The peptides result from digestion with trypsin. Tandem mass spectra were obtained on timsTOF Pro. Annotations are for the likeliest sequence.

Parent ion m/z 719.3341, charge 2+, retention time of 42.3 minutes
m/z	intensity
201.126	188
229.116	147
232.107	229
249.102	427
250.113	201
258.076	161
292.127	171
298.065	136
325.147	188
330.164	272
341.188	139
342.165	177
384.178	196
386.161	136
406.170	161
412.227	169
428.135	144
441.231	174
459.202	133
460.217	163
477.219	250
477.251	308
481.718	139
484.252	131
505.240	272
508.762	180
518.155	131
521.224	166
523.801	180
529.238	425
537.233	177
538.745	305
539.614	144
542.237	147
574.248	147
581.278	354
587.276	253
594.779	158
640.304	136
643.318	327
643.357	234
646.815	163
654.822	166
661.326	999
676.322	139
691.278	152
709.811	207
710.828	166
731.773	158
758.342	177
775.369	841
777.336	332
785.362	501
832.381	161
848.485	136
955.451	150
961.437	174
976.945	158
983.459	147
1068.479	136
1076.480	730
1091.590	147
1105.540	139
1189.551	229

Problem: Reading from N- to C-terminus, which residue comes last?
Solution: Glutamate, i.e. E.

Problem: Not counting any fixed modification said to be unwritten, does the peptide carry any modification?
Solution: None.

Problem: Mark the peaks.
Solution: 249.102 is y2, 477.219 is y4, 777.336 is y6, 292.127 is b2, 406.170 is b4, 505.240 is b5, 661.326 is b7, 775.369 is b8, 961.437 is b9, 1076.480 is b10, 1189.551 is b11, 459.202 is y4-H2O, 643.318 is b7-H2O, 758.342 is b8-NH3, 710.828 is precursor-NH3++, 330.164 is internal DIT, 529.238 is internal NWDI

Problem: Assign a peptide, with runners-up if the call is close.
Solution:
1. YQGGVGVNWDITE (99%)

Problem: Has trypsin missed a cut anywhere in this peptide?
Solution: It has none.

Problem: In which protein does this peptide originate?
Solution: TonB-dependent receptor (CCNA_00210, A0A0H3C4Q2), residues 701 to 713.

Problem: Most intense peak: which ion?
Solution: The ion b7 accounts for m/z 661.326: the first 7 residues (YQGGVGV), charge 1+.

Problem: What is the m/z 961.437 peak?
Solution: The ion b9 accounts for m/z 961.437: the first 9 residues (YQGGVGVNW), charge 1+.